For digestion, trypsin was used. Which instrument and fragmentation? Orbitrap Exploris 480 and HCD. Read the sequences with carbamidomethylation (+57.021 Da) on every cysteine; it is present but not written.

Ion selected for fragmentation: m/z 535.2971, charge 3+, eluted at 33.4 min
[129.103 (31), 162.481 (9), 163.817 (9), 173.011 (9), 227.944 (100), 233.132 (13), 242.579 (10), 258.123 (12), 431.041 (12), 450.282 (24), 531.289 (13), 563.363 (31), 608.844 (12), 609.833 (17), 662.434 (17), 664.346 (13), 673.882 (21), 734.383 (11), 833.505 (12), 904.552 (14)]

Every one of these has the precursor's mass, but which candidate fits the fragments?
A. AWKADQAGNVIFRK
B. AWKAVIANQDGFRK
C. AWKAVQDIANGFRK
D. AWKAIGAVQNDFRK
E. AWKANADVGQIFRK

Choice A, AWKADQAGNVIFRK. Series b and y, matched ions: 8 for A, 4 for B, 4 for C, 4 for D and 5 for E.

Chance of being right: 99%
Fragment annotation:
| m/z | ion |
|---|---|
| 450.282 | y3+ |
| 563.363 | y4+ |
| 662.434 | y5+ |
| 833.505 | y7+ |
| 904.552 | y8+ |
| 609.833 | y11++ |
| 673.882 | y12++ |
| 258.123 | b2+ |
| 129.103 | y1-H2O+ |